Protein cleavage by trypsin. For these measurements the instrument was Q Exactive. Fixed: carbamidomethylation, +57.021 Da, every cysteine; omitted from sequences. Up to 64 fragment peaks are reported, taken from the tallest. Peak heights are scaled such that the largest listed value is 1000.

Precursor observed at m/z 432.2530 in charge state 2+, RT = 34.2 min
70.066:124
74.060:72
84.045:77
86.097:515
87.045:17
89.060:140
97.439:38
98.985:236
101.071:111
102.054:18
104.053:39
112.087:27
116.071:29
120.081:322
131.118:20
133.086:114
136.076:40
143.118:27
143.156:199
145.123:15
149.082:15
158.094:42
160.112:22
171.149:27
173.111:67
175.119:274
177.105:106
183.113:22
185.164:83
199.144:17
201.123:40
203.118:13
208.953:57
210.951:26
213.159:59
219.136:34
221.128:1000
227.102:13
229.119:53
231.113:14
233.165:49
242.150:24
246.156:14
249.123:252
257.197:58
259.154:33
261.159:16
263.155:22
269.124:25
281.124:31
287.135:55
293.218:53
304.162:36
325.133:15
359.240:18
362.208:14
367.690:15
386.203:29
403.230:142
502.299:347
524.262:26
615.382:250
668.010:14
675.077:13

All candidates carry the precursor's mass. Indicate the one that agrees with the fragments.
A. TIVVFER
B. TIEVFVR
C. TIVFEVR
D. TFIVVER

Pick D, TFIVVER.

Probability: 99%
Annotated peaks: 74.060 -> a1; 84.045 -> immonium E-H2O; 86.097 -> immonium L/I; 102.054 -> immonium E; 112.087 -> immonium R-NH3; 120.081 -> immonium F; 158.094 -> y1-NH3; 171.149 -> internal VV-CO; 175.119 -> y1; 185.164 -> internal IV-CO; 199.144 -> internal VV; 201.123 -> internal VE-CO; 213.159 -> internal IV; 221.128 -> a2; 229.119 -> internal VE; 231.113 -> b2-H2O; 233.165 -> internal FI-CO; 249.123 -> b2; 261.159 -> internal FI; 287.135 -> y2-NH3; 304.162 -> y2; 362.208 -> b3; 386.203 -> y3-NH3; 403.230 -> y3; 502.299 -> y4; 615.382 -> y5